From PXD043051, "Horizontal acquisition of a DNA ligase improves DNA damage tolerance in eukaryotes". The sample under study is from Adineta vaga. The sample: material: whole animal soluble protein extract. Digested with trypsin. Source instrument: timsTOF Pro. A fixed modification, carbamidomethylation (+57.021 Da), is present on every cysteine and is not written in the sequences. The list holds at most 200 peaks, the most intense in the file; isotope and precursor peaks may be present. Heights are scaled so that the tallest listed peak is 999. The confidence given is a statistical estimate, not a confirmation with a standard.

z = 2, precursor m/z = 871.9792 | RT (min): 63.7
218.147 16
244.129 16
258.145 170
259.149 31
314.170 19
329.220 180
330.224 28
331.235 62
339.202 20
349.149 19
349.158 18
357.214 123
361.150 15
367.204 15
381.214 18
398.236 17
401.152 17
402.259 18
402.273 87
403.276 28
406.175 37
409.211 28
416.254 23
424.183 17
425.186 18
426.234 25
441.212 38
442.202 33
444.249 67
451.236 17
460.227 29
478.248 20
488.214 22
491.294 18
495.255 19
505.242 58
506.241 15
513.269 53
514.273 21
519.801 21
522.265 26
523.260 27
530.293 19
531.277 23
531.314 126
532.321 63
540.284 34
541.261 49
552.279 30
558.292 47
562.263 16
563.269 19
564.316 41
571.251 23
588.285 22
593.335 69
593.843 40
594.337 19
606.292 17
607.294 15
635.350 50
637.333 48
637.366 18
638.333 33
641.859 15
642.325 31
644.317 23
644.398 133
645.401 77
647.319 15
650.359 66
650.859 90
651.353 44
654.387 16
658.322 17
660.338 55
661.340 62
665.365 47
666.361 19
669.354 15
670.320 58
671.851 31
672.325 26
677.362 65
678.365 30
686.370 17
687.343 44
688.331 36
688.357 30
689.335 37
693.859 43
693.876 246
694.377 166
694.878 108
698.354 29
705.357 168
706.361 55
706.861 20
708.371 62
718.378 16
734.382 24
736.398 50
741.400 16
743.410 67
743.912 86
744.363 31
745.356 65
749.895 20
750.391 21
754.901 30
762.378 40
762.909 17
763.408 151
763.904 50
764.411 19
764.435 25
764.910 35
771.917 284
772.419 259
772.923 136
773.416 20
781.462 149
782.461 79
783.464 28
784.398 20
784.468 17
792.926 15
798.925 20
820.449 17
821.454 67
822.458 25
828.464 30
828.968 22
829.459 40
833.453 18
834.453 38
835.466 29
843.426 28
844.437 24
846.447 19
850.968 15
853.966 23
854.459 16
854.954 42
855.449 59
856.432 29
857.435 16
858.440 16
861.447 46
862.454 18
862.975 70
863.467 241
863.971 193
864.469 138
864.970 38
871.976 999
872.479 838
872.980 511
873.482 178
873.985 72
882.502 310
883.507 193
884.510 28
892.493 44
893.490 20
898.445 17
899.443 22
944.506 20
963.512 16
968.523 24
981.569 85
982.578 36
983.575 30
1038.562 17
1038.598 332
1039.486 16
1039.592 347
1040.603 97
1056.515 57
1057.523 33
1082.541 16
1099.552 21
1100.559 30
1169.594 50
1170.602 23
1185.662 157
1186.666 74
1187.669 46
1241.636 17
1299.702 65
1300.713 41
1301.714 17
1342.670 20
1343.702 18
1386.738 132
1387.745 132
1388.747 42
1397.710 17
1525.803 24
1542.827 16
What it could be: no peptide assigned
Observed mass: 1741.944 Da